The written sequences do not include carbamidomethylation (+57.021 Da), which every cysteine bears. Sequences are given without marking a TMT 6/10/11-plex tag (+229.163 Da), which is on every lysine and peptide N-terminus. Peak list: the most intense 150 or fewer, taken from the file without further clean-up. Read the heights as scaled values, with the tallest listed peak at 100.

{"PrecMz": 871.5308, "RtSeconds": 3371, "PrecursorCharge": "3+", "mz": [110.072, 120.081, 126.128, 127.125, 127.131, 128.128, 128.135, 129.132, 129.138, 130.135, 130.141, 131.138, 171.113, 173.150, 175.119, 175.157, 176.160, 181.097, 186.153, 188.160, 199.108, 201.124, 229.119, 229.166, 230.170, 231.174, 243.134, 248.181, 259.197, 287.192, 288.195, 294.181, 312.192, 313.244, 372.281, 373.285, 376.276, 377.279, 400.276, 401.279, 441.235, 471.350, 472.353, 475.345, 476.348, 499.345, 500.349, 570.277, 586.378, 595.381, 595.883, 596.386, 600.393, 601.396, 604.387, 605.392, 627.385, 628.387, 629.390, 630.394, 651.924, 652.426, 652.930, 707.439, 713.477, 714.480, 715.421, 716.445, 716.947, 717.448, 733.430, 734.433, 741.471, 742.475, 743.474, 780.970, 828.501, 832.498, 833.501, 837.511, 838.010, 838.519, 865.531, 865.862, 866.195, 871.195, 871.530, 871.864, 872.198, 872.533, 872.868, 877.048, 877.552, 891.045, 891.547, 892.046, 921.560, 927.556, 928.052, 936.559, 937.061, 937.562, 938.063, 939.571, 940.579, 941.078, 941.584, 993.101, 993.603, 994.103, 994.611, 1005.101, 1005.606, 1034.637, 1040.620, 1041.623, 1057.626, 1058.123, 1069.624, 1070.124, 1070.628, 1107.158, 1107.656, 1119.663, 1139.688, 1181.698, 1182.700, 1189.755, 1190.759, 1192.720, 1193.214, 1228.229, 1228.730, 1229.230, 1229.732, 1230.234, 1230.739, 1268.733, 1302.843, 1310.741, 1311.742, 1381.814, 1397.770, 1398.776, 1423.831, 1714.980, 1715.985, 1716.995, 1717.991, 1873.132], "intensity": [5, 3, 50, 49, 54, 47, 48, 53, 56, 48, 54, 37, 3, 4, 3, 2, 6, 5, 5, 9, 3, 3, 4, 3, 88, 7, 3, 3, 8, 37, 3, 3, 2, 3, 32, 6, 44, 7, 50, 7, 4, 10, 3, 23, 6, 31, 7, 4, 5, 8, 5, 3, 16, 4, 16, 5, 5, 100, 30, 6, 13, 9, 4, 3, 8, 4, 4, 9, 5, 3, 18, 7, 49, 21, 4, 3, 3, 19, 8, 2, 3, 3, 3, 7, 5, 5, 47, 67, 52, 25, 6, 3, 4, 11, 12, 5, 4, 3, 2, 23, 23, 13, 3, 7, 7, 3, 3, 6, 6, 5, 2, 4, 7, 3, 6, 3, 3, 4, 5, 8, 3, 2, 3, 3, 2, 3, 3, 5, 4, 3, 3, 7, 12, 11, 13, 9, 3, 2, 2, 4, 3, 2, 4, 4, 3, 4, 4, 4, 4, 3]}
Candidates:
  GIVELPTLEELKVEEVK, 99%
Mods: only the fixed ones | Share of listed intensity explained: 91% | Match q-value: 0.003
Assigned peaks: 628.39 -> b4; 230.17 -> intact tag; 871.86 -> p^3 isotope; 129.14 -> tag reporter; 127.13 -> tag reporter; 130.14 -> tag reporter; 129.13 -> tag reporter; 872.20 -> p^3 2nd isotope; 126.13 -> tag reporter; 400.28 -> b2; 741.47 -> b5; 127.13 -> tag reporter; 128.14 -> tag reporter; 130.14 -> tag reporter; 128.13 -> tag reporter; 871.53 -> p^3; 376.28 -> y1; 131.14 -> tag reporter; 287.19 -> b1; 372.28 -> a2; 499.35 -> b3; 629.39 -> b4 isotope; 872.53 -> p^3 3rd isotope; 937.06 -> y12^2 isotope; 475.35 -> y2; 936.56 -> y12^2; 742.48 -> b5 isotope; 832.50 -> y5; 733.43 -> y4; 600.39 -> a4; 604.39 -> y3; 651.92 -> y7^2; 937.56 -> y12^2 2nd isotope; 891.55 -> b12^2 isotope; 891.05 -> b12^2; 471.35 -> a3; 652.43 -> y7^2 isotope; 716.45 -> y8^2; 595.38 -> y6^2; 713.48 -> a5; 833.50 -> y5 isotope; 259.20 -> a1; 1070.12 -> b15^2 isotope; 939.57 -> b7; 401.28 -> b2 isotope; 1005.61 -> b14^2 isotope; 500.35 -> b3 isotope; 377.28 -> y1 isotope; 231.17 -> intact tag isotope; 865.86 -> p-NH3^3; 940.58 -> b7 isotope; 734.43 -> y4 isotope; 993.60 -> y13^2 isotope; 993.10 -> y13^2; 630.39 -> b4 2nd isotope; 373.29 -> a2 isotope; 476.35 -> y2 isotope; 716.95 -> y8^2 isotope; 586.38 -> y3-H2O; 1189.76 -> y6; 181.10 -> internal PT-H2O; 595.88 -> y6^2 isotope; 605.39 -> y3 isotope; 994.10 -> y13^2 2nd isotope; 892.05 -> b12^2 2nd isotope; 866.20 -> p-NH3^3 isotope; 1069.62 -> b15^2; 743.47 -> b5 2nd isotope; 1005.10 -> b14^2; 715.42 -> y4-H2O; 601.40 -> a4 isotope; 714.48 -> a5 isotope; 921.56 -> b7-H2O; 441.24 -> internal ELPT; 1058.12 -> y14^2 isotope; 229.12 -> internal VE; 652.93 -> y7^2 2nd isotope; 1190.76 -> y6 isotope; 570.28 -> internal PTLEE; 1310.74 -> b10; 838.01 -> y10^2 isotope; 927.56 -> y12-H2O^2; 938.06 -> y12^2 3rd isotope; 199.11 -> internal PT; 288.20 -> b1 isotope; 294.18 -> y3-NH3^2; 171.11 -> internal PT-CO; 1182.70 -> b9 isotope; 1181.70 -> b9; 1070.63 -> b15^2 2nd isotope; 1034.64 -> b8-H2O; 717.45 -> y8^2 2nd isotope; 941.58 -> b7 2nd isotope; 243.13 -> internal EL; 780.97 -> y9^2; 472.35 -> a3 isotope; 1057.63 -> y14^2; 828.50 -> y10-H2O^2; 865.53 -> p-H2O^3; 596.39 -> y6^2 2nd isotope; 1107.66 -> y15^2 isotope; 201.12 -> internal VE-CO; 1423.83 -> b11; 1311.74 -> b10 isotope; 707.44 -> y8-H2O^2; 1302.84 -> y7; 1107.16 -> y15^2; 837.51 -> y10^2; 928.05 -> y12-H2O^2 isotope; 994.61 -> y13^2 3rd isotope; 312.19 -> internal LPT

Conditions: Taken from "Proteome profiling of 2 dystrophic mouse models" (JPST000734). This one is from Mus musculus. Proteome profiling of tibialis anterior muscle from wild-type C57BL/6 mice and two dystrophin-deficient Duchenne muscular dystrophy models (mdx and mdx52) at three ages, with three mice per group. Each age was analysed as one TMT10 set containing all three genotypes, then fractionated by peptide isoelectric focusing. Recorded for this sample: strain: C57BL/6 background; material: tibialis anterior muscle; health: mixed: healthy and Duchenne muscular dystrophy models; multiplexed genotypes: wild type, mdx, mdx52 (3 mice each); fraction: IEF fraction 41. Digestion enzyme: trypsin. Fragmentation: HCD; instrument: Q Exactive.